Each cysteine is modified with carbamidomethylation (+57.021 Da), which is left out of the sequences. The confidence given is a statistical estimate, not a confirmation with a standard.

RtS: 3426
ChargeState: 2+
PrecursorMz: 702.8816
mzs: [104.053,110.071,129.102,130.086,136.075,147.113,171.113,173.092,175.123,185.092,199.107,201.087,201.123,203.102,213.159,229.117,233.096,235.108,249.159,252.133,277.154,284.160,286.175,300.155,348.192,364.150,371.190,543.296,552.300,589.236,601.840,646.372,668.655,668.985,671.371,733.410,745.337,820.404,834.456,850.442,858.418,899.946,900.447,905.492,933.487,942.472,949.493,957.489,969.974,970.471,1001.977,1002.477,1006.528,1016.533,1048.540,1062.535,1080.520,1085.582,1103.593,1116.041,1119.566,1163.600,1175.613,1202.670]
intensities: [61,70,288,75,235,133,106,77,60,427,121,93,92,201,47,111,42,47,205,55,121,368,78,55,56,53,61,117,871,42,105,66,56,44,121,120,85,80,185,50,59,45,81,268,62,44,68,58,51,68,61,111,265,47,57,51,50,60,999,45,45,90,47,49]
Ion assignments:
m/z 147.113: y1 +K
m/z 646.372: y6
m/z 733.410: y7 +S
m/z 834.456: y8 +T
m/z 905.492: y9 +A
m/z 1103.593: y11 +PT
m/z 552.300: y11++
m/z 1202.670: y12 +V
m/z 601.840: y12++
m/z 203.102: b2 +TT
m/z 129.102: y1-H2O
m/z 130.086: y1-NH3
m/z 1085.582: y11-H2O
m/z 543.296: y11-H2O++
m/z 185.092: b2-H2O
m/z 284.160: b3-H2O
m/z 171.113: internal PT-CO
m/z 173.092: internal TA
m/z 199.107: internal PT
m/z 201.123: internal TV
m/z 213.159: internal IV
m/z 229.117: internal DI
m/z 371.190: internal PTAT
Possible identities: {"TTVPTATSATDIVK": "99%"}
Mods: none; Chemical formula: C60H105N15O23; Monoisotopic mass: 1403.7508 Da; Precursor error: -1.5 ppm; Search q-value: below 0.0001; Taxon: Bacteroides intestinalis; Order taken from the database: P4-T5, A9-V13

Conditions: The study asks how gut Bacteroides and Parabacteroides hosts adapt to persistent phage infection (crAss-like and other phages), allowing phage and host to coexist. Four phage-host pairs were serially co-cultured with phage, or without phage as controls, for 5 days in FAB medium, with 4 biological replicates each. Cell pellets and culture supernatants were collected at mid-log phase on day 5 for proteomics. The protease used was trypsin. Tandem mass spectra were obtained on Orbitrap Exploris 480 by means of HCD fragmentation.